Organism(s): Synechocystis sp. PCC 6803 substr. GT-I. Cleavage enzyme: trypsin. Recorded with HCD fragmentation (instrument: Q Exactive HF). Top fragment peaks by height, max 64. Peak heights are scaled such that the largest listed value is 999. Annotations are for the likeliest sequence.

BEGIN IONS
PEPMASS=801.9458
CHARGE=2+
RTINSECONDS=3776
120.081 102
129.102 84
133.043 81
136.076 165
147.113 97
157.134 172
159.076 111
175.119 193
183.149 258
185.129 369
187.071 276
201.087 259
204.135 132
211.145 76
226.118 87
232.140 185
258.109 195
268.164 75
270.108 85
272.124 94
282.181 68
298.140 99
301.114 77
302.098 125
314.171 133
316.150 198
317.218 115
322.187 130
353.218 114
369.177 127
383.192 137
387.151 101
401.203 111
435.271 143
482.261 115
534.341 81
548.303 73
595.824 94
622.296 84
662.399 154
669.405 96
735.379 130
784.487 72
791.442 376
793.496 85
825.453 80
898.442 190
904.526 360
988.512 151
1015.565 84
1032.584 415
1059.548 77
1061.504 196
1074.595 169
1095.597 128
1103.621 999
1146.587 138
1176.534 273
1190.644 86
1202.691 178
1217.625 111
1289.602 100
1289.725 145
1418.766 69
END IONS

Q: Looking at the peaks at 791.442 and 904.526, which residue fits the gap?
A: The spacing comes out at 113.084. That corresponds to leucine or isoleucine (L/I), residue mass 113.084.

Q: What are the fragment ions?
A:
175.119,y(1) +R
322.187,y(2) +F
435.271,y(3) +L
534.341,y(4) +V
662.399,y(5) +Q
791.442,y(6) +E
904.526,y(7) +I
1032.584,y(8) +Q
1103.621,y(9) +A
1202.691,y(10) +V
1289.725,y(11) +S
1418.766,y(12) +E
185.129,b(2) +LA
314.171,b(3) +E
401.203,b(4) +S
1015.565,y(8)-NH3
383.192,b(4)-H2O
482.261,b(5)-H2O
157.134,a(2)
201.087,internal-AE
258.109,internal-EQ
298.140,internal-ESV-H2O
316.150,internal-ESV
120.081,immonium F

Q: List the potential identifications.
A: LAESVAQIEQVLFR
Probability: 99%

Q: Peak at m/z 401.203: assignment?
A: mz=401.203; ion=b(4); description=the first 4 residues (LAES), charge 1+

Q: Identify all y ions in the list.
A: y1, y2, y3, y4, y5, y6, y7, y8, y9, y10, y11 and y12.